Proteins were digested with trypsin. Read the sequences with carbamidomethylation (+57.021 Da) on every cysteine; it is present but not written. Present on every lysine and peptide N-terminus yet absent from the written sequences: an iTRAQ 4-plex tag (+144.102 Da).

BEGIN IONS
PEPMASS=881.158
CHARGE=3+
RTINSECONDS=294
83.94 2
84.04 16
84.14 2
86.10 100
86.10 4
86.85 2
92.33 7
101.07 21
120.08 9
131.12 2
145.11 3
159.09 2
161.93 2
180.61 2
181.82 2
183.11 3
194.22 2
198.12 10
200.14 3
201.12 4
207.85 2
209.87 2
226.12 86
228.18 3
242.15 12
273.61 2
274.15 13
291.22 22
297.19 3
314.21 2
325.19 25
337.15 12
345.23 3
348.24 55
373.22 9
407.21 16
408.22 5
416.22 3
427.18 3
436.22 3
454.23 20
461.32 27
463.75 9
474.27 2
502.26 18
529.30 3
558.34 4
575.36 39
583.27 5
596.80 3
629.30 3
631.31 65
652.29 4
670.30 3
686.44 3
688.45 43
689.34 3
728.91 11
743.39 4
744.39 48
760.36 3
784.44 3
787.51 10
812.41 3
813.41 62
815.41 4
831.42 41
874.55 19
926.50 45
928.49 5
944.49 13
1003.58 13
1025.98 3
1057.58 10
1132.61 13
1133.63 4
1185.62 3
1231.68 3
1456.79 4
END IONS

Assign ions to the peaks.
291.22 (y1); 348.24 (y2); 461.32 (y3); 575.36 (y4); 688.45 (y5); 787.51 (y6); 874.55 (y7); 1003.58 (y8); 1132.61 (y9); 1231.68 (y10); 1456.79 (y12); 728.91 (y12²⁺); 274.15 (b1); 373.22 (b2); 502.26 (b3); 631.31 (b4); 744.39 (b5); 831.42 (b6); 944.49 (b7); 1057.58 (b8); 558.34 (y4-NH3); 784.44 (y13-NH3²⁺); 813.41 (b6-H2O); 926.50 (b7-H2O); 345.23 (a2); 474.27 (a3); 183.11 (IS-H2O internal); 198.12 (QP-CO internal); 201.12 (IS internal); 226.12 (QP internal); 242.15 (LQ internal); 325.19 (PQV internal); 454.23 (PQVE internal); 583.27 (PQVEE internal); 84.04 (imm(E-H2O)); 86.10 (imm(L/I)); 101.07 (imm(Q))

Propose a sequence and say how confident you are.
EVEEISLLQPQVEESVLNLGK
Probability correct: 99%
Next best: none

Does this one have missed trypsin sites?
Count: 0.